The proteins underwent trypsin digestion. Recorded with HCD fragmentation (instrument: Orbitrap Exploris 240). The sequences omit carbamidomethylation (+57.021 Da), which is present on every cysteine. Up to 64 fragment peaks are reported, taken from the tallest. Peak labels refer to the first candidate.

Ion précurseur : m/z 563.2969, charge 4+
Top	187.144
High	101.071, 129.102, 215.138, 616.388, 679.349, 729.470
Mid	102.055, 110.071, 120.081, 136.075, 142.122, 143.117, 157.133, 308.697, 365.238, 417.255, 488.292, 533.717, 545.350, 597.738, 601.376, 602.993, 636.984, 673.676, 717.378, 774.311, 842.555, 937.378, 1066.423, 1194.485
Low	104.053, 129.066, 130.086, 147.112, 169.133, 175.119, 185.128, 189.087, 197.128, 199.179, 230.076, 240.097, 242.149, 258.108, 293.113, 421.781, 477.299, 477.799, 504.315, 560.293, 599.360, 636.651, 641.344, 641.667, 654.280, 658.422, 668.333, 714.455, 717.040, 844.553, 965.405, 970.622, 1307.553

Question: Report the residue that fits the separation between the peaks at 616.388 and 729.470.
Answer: The residue mass of leucine or isoleucine (L/I) is 113.084, which matches the gap of 113.082.

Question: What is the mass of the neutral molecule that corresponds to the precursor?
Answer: 2249.158 Da, which is the difference m/z − 1.00728 multiplied by 4.

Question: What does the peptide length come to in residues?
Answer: It contains 18 residues.

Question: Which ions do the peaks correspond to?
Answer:
147.112 → y1 +K
417.255 → y3 +NR
545.350 → y4 +K
616.388 → y5 +A
308.697 → y5++
729.470 → y6 +I
365.238 → y6++
842.555 → y7 +L
421.781 → y7++
970.622 → y8 +Q
602.993 → y14+++
679.349 → y16+++ +ND
717.040 → y17+++ +L
215.138 → b2 +TL
129.102 → y1-H2O
130.086 → y1-NH3
599.360 → y5-NH3
477.299 → y8-NH3++
197.128 → b2-H2O
187.144 → a2
157.133 → int. IA-CO
185.128 → int. IA
230.076 → int. ND
240.097 → int. QE-H2O
242.149 → int. QL
258.108 → int. QE
293.113 → int. EY
101.071 → imm Q
102.055 → imm E
104.053 → imm M
136.075 → imm Y
477.799 → y8-NH3++ isotope

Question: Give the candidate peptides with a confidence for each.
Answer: TLNDMRQEYEQLIAKNRK (0.99)